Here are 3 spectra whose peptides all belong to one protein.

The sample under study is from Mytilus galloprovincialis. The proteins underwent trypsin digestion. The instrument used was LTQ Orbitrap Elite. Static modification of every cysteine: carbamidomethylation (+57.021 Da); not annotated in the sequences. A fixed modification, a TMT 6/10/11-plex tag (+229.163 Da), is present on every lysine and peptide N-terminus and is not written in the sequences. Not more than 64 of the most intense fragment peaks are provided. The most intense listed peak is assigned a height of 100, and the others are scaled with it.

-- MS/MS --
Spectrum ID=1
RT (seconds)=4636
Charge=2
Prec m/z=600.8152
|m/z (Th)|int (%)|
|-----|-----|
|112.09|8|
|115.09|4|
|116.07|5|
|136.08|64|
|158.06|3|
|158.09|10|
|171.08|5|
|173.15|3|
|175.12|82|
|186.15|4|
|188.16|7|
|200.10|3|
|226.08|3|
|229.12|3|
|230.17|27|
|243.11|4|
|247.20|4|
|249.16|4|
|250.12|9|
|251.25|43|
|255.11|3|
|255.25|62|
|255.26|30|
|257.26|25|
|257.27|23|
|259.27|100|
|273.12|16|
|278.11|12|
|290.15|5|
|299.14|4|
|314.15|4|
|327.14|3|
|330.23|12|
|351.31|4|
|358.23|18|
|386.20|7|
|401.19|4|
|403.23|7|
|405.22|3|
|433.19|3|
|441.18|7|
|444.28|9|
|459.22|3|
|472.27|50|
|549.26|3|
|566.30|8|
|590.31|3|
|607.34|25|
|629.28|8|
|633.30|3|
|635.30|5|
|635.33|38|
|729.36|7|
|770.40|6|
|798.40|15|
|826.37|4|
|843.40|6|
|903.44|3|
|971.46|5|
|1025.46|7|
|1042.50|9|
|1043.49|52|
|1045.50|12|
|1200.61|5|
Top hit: QNYYLDR [99%]
Fragment annotation:
* 112.09 = Imm-R-NH3
* 136.08 = Imm-Y
* 158.09 = y1-NH3+
* 175.12 = y1+
* 229.12 = int LD
* 230.17 = tag ion
* 250.12 = int NY-CO
* 273.12 = y2-NH3+
* 278.11 = int NY
* 290.15 = y2+
* 299.14 = int YY-CO
* 327.14 = int YY
* 330.23 = a1+
* 358.23 = b1+
* 386.20 = y3-NH3+
* 403.23 = y3+
* 441.18 = int NYY
* 444.28 = a2+
* 472.27 = b2+
* 549.26 = y4-NH3+
* 566.30 = y4+
* 607.34 = a3+
* 635.33 = b3+
* 729.36 = y5+
* 770.40 = a4+
* 798.40 = b4+
* 826.37 = y6-NH3+
* 843.40 = y6+

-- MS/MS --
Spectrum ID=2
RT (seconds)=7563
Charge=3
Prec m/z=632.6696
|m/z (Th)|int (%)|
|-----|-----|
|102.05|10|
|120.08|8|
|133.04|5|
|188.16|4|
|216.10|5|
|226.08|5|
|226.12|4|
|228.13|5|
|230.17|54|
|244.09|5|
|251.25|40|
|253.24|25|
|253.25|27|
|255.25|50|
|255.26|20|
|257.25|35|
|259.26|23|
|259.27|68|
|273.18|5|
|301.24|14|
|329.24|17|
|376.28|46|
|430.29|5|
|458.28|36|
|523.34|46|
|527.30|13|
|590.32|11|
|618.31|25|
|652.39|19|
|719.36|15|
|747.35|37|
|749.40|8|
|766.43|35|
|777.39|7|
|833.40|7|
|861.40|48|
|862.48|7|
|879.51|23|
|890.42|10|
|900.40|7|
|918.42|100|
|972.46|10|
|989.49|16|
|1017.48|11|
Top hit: VECENGVLNEFK [99%]
Fragment annotation:
* 102.05 = Imm-E
* 120.08 = Imm-F
* 133.04 = Imm-C(cam)
* 216.10 = int EN-CO
* 226.08 = int EN-H2O
* 228.13 = int LN
* 230.17 = tag ion
* 244.09 = int EN
* 301.24 = a1+
* 329.24 = b1+
* 376.28 = y1+
* 430.29 = a2+
* 458.28 = b2+
* 523.34 = y2+
* 590.32 = a3+
* 618.31 = b3+
* 652.39 = y3+
* 719.36 = a4+
* 747.35 = b4+
* 749.40 = y4-NH3+
* 766.43 = y4+
* 833.40 = a5+
* 861.40 = b5+
* 862.48 = y5-NH3+
* 879.51 = y5+
* 890.42 = a6+
* 900.40 = b6-H2O+
* 918.42 = b6+
* 989.49 = a7+
* 1017.48 = b7+

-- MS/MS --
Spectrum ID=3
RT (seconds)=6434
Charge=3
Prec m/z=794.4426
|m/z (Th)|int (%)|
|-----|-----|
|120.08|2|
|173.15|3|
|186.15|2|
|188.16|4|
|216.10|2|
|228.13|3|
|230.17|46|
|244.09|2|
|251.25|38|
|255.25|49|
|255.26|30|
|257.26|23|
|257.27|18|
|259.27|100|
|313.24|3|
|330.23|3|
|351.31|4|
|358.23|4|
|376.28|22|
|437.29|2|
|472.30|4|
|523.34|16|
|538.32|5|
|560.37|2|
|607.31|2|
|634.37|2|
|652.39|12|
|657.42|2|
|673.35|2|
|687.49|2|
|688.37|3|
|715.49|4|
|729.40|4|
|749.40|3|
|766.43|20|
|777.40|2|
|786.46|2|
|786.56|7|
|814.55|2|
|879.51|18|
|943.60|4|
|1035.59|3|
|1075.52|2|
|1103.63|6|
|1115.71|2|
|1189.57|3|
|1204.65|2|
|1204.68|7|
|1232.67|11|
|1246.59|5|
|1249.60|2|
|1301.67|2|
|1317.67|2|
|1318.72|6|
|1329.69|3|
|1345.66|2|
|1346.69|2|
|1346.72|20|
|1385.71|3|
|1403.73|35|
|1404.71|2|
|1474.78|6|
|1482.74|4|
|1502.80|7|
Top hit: QKVECENGVLNEFK [99%]
Fragment annotation:
* 120.08 = Imm-F
* 230.17 = tag ion
* 330.23 = a1+
* 358.23 = b1+
* 376.28 = y1+
* 472.30 = b4++
* 523.34 = y2+
* 634.37 = y3-H2O+
* 652.39 = y3+
* 687.49 = a2+
* 715.49 = b2+
* 749.40 = y4-NH3+
* 766.43 = y4+
* 786.56 = a3+
* 814.55 = b3+
* 879.51 = y5+
* 943.60 = b4+
* 1035.59 = y7+
* 1103.63 = b5+
* 1204.68 = a6+
* 1232.67 = b6+
* 1318.72 = a7+
* 1329.69 = b7-NH3+
* 1346.72 = b7+
* 1403.73 = b8+
* 1502.80 = b9+

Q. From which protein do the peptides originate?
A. Uncharacterized protein (MGAL_10B069471, A0A8B6C1E0).

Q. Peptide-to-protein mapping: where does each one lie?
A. QKVECENGVLNEFK (107-120), VECENGVLNEFK (109-120), QNYYLDR (160-166).

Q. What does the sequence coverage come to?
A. The coverage comes to 21 of 201 residues, or 10%.